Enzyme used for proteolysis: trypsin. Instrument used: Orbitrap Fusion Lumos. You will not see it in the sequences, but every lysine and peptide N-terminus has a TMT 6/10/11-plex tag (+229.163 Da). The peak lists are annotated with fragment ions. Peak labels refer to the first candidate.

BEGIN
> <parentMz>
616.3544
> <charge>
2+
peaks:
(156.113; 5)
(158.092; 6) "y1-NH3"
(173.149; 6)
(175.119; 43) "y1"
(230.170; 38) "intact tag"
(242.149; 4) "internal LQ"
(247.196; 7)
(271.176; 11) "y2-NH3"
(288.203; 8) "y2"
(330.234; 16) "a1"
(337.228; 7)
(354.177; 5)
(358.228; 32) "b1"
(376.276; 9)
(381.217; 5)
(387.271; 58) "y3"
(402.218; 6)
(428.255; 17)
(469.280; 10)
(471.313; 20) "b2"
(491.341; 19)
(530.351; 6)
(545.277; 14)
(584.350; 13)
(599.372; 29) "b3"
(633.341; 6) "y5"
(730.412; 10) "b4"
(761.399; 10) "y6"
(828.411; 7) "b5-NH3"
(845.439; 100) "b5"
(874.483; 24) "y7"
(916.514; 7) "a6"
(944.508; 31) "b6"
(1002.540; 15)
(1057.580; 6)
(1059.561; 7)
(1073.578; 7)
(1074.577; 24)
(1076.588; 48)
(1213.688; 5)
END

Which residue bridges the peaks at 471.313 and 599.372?
They sit 128.059 apart, and that matches glutamine (Q) (residue mass 128.059).

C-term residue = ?
Arginine, R.

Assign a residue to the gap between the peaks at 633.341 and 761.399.
They sit 128.058 apart, and that matches glutamine (Q) (residue mass 128.059).

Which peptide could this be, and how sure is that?
  QLQMDVIR	confident, 99%

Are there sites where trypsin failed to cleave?
No missed sites.